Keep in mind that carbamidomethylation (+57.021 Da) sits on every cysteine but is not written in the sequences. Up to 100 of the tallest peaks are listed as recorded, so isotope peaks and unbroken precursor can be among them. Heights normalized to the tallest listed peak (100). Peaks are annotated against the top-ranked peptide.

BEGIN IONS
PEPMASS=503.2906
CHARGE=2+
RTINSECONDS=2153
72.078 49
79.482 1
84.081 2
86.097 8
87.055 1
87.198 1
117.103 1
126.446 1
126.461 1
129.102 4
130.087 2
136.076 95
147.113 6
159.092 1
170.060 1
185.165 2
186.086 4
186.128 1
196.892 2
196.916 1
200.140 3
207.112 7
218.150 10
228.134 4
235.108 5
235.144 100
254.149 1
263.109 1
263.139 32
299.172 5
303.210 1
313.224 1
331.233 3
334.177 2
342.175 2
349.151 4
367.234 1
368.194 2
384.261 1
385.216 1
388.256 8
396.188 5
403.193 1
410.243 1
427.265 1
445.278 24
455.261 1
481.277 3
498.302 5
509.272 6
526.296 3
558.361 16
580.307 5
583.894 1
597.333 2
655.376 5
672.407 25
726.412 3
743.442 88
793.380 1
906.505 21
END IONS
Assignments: 147.113 is y1, 218.150 is y2, 331.233 is y3, 388.256 is y4, 445.278 is y5, 558.361 is y6, 672.407 is y7, 743.442 is y8, 906.505 is y9, 263.139 is b2, 334.177 is b3, 129.102 is y1-H2O, 130.087 is y1-NH3, 200.140 is y2-H2O, 313.224 is y3-H2O, 655.376 is y7-NH3, 726.412 is y8-NH3, 235.144 is a2, 186.086 is internal AN, 207.112 is internal YA-CO, 228.134 is internal NL, 235.108 is internal YA, 299.172 is internal ANL, 342.175 is internal NLGG, 349.151 is internal YAN, 84.081 is imm K-NH3, 86.097 is imm L/I, 87.055 is imm N, 136.076 is imm Y
Candidate: VYANLGGLAK [almost certain]
Modified residues: none
Elemental formula: C46H76N12O13
Calculated mass: 1004.5655 Da
Precursor mass error: +1.2 ppm
Cleavages seen: 9 of 9
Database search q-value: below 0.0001
Protein: C3H1-type domain-containing protein (SMACR_07226, A0A8S8ZRD7)
Residues: 150-159
Species: Sordaria macrospora
Observed mass: 1004.567 Da

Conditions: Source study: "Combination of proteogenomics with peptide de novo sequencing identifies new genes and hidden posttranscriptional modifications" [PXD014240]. Organism: Sordaria macrospora. Recorded for this sample: strain: R19027 (wild type); genotype: wild type; genome: PRJNA391581; material: mycelium; time: 7 days; medium: BMM liquid medium; method: trypsin digestion, pH 8. Digest: trypsin.